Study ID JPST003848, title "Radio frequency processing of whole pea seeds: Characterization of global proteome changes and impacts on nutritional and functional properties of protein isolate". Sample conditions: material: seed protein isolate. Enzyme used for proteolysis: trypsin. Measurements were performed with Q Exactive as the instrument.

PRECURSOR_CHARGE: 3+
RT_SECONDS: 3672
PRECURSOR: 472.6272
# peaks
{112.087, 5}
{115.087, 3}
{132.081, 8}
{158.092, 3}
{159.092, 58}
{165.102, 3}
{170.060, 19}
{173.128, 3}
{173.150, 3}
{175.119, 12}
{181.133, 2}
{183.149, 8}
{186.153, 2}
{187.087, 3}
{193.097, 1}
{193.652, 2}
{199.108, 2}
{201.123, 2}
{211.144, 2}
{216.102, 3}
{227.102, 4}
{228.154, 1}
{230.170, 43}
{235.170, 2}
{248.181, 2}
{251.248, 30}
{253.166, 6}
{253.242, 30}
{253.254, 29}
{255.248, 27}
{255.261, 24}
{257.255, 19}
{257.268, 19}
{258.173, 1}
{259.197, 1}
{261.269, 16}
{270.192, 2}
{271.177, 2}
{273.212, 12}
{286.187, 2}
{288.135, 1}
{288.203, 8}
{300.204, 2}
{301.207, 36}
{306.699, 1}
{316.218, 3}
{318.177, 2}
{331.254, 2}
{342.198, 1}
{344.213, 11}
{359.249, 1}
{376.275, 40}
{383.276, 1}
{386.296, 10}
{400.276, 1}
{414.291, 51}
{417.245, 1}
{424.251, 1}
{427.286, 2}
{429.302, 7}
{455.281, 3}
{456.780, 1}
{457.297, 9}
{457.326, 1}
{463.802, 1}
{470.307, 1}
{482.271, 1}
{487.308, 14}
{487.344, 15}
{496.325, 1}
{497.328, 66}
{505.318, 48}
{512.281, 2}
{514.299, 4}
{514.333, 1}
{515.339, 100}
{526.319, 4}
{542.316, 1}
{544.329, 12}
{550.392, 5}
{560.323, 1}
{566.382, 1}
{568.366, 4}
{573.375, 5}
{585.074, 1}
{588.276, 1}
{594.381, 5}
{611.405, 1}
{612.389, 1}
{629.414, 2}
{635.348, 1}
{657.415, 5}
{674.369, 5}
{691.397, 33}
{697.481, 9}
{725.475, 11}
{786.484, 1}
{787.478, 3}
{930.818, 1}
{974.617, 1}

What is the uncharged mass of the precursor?
The m/z less the proton mass (1.00728), all multiplied by 3, is 1414.860 Da.

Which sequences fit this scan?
{"(tmt)-ALTPIWEK(tmt)": 0.99}

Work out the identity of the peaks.
  159.09 immonium W
  183.15 int(PI-CO)
  199.11 int(TP)
  211.14 int(PI)
  230.17 whole tag
  253.17 y2++
  273.21 a1+
  301.21 b1+
  359.25 y1-NH3+
  376.28 y1+
  386.30 a2+
  414.29 b2+
  487.31 y2-H2O+
  487.34 a3+
  497.33 b3-H2O+
  505.32 y2+
  515.34 b3+
  594.38 b4-H2O+
  612.39 b4+
  674.37 y3-NH3+
  691.40 y3+
  697.48 a5+
  725.48 b5+

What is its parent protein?
protein disulfide-isomerase (KIW84_020884, A0A9D4Y8K6, Pisum sativum), residues 64 to 71.

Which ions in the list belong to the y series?
y1, y2 and y3.

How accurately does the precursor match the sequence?
We calculate m/z 472.6269, so the error is +0.6 ppm.

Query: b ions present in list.
b1, b2, b3, b4 and b5.